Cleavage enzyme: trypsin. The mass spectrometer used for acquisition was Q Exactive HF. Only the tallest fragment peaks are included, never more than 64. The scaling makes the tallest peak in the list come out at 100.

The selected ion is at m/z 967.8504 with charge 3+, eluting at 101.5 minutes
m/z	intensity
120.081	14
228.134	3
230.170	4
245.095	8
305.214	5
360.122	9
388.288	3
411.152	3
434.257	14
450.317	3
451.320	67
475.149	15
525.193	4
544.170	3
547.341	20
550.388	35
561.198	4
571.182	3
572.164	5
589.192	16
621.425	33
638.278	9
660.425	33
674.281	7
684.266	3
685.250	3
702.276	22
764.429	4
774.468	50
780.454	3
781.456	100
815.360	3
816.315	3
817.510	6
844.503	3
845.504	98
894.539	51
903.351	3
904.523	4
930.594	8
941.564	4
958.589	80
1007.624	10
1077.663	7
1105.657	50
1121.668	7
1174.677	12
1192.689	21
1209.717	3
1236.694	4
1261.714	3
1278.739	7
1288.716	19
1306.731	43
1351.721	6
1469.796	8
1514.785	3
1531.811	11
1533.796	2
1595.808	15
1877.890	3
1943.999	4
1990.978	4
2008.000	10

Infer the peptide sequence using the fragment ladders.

Precursor record: m/z 967.8504 | charge 3+ | neutral mass 2900.529 Da.

The y-ion series, read from the C-terminus, with a start of 19.018 (water plus a proton):
y1 451.320: +432.302 = K(+304.21)
y2 550.388: +99.068 = V
y3 621.425: +71.037 = A
y4 781.456: +160.031 = C(+57.02)
y5 894.539: +113.083 = L/I
y6 1007.624: +113.085 = L/I
y7 1121.668: +114.044 = N
y8 1236.694: +115.026 = D
y9 1351.721: +115.027 = D
y11 1595.808: +244.087 = a gap that may be D + E, or M(+15.99) + P (this step gives no order)
Subtract the last y ion from the whole peptide (MH+): 1305.73 = a gap that this step does not resolve

Stepping through the b ions from the N-terminus, beginning from a proton (1.007):
b1 434.257: +433.250 = E with the terminal +304.21
b2 547.341: +113.084 = L/I
b3 660.425: +113.084 = L/I
b4 774.468: +114.043 = N
b5 845.504: +71.036 = A
b6 958.589: +113.085 = L/I
b7 1105.657: +147.068 = F
b8 1192.689: +87.032 = S
b9 1306.731: +114.042 = N
b? 2008.000: +701.269 = a gap that this step does not resolve

Partial sequence: [+304.2071]-ELLNALFSN{244.087}DDNLLC[+57.0215]AVK[+304.2071]. L is written for L/I.

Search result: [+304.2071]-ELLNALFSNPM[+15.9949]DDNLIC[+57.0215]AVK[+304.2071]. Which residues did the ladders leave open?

244.087 Da is PM[+15.9949], whose residues add up to 244.088.
Calculated mass 2900.527 Da; observed 2900.529 Da.

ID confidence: 99%
Assigned peaks: [(451.32, "y1 +K[+304.2071]"), (550.39, "y2 +V"), (621.43, "y3 +A"), (781.46, "y4 +C[+57.0215]"), (894.54, "y5 +I"), (1007.62, "y6 +L"), (1121.67, "y7 +N"), (1236.69, "y8 +D"), (1351.72, "y9 +D"), (1595.81, "y11 +PM[+15.9949]"), (434.26, "b1 +[+304.2071]-E"), (547.34, "b2 +L"), (660.43, "b3 +L"), (774.47, "b4 +N"), (845.50, "b5 +A"), (958.59, "b6 +L"), (1105.66, "b7 +F"), (1192.69, "b8 +S"), (1306.73, "b9 +N"), (2008.00, "b15"), (764.43, "y4-NH3"), (1531.81, "y11-CH4SO"), (941.56, "b6-NH3"), (1174.68, "b8-H2O"), (1288.72, "b9-H2O"), (1533.80, "b11-NH3"), (1877.89, "b14-NH3"), (1944.00, "b15-CH4SO"), (1990.98, "b15-NH3"), (817.51, "a5"), (930.59, "a6"), (1077.66, "a7"), (1278.74, "a9"), (228.13, "internal LN"), (245.10, "internal PM[+15.9949]"), (360.12, "internal PM[+15.9949]D"), (475.15, "internal PM[+15.9949]DD"), (589.19, "internal PM[+15.9949]DDN"), (702.28, "internal PM[+15.9949]DDNL"), (120.08, "Imm-F"), (305.21, "whole tag")]